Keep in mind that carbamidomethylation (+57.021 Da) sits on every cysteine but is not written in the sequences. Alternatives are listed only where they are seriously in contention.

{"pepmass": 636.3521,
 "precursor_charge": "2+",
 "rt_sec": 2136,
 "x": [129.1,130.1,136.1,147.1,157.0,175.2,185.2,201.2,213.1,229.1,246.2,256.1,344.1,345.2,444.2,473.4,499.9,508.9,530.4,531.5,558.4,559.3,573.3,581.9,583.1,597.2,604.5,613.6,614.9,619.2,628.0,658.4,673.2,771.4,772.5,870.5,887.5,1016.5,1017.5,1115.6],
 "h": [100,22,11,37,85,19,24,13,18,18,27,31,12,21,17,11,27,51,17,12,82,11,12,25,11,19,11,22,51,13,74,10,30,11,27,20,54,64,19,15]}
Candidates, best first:
1) [Carbamyl]-IVEDNQGKVVK [0.90]
Theoretical neutral mass: 1270.6881 Da | Precursor mass error: +1.2 ppm | Explained intensity: 65% | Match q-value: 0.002 | Source protein: Small ribosomal subunit protein bS6 (rpsF, A0A147IQX6) | Protein positions: 29-39 | Neutral mass: 1270.690 Da | Order not fixed by the main ion series: none
Matched peaks:
- a1, 129.1
- y1, 147.1
- b1, 157.0
- y2-NH3, 229.1
- y2, 246.2
- b2, 256.1
- y3, 345.2
- y8++, 444.2
- y4, 473.4
- y9-H2O++, 499.9
- y9++, 508.9
- y5, 530.4
- y10++, 558.4
- b5-NH3, 597.2
- y6, 658.4
- y7, 772.5
- y8-NH3, 870.5
- y8, 887.5
- y9, 1016.5
- y9 13C, 1017.5
- y10, 1115.6

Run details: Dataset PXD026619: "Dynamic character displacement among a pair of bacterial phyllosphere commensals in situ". The study's record names Rhizobium sp. Leaf68 and Sphingomonas sp. Leaf257. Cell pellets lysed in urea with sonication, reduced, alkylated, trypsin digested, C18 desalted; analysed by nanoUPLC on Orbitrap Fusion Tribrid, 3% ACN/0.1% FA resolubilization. Enzymatic digestion was performed using trypsin. Run on Orbitrap Fusion, fragmented with HCD. Fragment tolerance: 0.5 m/z.